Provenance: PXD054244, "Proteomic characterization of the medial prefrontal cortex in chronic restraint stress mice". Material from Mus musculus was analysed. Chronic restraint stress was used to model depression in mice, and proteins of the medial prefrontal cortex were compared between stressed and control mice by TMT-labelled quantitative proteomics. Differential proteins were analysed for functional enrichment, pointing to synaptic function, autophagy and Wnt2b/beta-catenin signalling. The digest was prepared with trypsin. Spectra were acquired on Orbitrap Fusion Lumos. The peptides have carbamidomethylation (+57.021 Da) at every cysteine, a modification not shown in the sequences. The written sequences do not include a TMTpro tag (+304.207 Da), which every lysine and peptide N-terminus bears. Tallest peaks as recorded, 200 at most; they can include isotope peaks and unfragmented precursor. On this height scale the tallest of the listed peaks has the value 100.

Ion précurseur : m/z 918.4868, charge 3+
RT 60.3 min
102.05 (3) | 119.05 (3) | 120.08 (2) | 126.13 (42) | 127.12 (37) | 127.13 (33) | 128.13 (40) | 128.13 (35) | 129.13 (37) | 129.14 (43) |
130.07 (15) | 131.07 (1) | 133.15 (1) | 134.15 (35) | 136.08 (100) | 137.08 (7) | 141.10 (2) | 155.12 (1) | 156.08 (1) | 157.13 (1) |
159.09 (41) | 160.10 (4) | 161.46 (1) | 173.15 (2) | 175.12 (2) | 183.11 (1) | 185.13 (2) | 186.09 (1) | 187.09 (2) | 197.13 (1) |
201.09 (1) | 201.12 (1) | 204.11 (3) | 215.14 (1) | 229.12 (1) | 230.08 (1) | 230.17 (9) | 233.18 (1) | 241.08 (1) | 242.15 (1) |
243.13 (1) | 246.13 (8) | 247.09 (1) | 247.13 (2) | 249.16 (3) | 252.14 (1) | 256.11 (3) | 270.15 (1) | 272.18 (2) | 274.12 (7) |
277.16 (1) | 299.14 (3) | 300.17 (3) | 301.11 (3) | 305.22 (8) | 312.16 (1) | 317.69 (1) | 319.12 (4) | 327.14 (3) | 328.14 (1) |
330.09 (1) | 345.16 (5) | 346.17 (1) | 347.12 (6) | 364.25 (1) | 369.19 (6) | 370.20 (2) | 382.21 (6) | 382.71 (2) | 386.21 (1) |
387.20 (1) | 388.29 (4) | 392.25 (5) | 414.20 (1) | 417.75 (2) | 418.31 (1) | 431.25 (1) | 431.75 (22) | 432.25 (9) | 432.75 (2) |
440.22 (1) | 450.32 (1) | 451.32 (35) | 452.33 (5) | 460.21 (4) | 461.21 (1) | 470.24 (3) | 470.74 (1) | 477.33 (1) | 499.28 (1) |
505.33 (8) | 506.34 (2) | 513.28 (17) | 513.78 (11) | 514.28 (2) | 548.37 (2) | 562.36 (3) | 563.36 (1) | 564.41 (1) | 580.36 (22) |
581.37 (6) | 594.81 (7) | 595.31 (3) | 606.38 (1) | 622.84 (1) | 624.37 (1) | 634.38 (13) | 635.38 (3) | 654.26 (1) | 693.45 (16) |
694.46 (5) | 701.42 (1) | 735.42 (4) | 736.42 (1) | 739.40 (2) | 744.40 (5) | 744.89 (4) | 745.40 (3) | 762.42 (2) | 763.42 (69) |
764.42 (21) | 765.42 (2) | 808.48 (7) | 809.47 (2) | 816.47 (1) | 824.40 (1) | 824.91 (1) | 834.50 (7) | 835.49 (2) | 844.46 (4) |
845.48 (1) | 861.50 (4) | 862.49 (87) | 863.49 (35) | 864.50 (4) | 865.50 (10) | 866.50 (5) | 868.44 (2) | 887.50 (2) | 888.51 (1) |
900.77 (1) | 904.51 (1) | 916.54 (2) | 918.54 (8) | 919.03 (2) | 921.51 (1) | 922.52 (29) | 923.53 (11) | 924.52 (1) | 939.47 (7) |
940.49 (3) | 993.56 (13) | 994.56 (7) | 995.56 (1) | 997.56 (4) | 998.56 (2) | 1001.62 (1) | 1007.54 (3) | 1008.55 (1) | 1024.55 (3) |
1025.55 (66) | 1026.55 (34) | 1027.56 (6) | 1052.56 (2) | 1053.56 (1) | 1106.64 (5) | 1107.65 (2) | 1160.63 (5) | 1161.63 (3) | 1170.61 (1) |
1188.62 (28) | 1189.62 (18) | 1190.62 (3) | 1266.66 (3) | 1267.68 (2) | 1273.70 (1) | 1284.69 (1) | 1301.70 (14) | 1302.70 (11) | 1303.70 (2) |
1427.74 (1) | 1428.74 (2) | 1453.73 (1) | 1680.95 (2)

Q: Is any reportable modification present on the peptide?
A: No.

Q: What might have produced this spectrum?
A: SIEEVYYLWCLAGGDLEK
Confidence: firm, 99%
Runners-up: n/a

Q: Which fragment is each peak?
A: y1 451.32, y2 580.36, y3 693.45, y4 808.48, y5 865.50, y6 922.52, y7 993.56, y8 1106.64, y9 1266.66, b1 392.25, b2 505.33, b3 634.38, b4 763.42, b5 862.49, b6 1025.55, b7 1188.62, b8 1301.70, y6-H2O 904.51, b6-H2O 1007.54, b7-H2O 1170.61, a1 364.25, a2 477.33, a3 606.38, a4 735.42, a5 834.50, a6 997.56, internal LA-CO 157.13, internal LA 185.13, internal AGG 186.09, internal EV-CO 201.12, internal IE-CO 215.14, internal EV 229.12, internal GGD 230.08, internal LAG 242.15, internal IE 243.13, internal CL-CO 246.13, internal YL-CO 249.16, internal LW-CO 272.18, internal CL 274.12, internal YL 277.16, internal YY-CO 299.14, internal LW 300.17, internal AGGD 301.11, internal WC-CO 319.12, internal YY 327.14, internal CLA 345.16, internal WC 347.12, internal YYL 440.22, internal LWC 460.21, imm. E 102.05, imm. Y 136.08, imm. W 159.09, cleaved tag 305.22, tag reporter 126.13, tag reporter 127.12, tag reporter 127.13, tag reporter 128.13, tag reporter 128.13, tag reporter 129.13, tag reporter 129.14, tag reporter 133.15, tag reporter 134.15, imm. Y M+1 137.08, imm. W M+1 160.10, internal CL-CO M+1 247.13, internal YY M+1 328.14, internal CLA M+1 346.17, y1 M+1 452.33, internal LWC M+1 461.21, b2 M+1 506.34, y2 M+1 581.37, b3 M+1 635.38, y3 M+1 694.46, a4 M+1 736.42, b4 M+1 764.42, b4 M+2 765.42, b5 M+1 863.49, b5 M+2 864.50, y5 M+1 866.50, y6 M+1 923.53, y6 M+2 924.52, y7 M+1 994.56, y7 M+2 995.56, a6 M+1 998.56, b6-H2O M+1 1008.55, b6 M+1 1026.55, b6 M+2 1027.56, y8 M+1 1107.65, b7 M+1 1189.62, b7 M+2 1190.62, b8 M+1 1302.70, b8 M+2 1303.70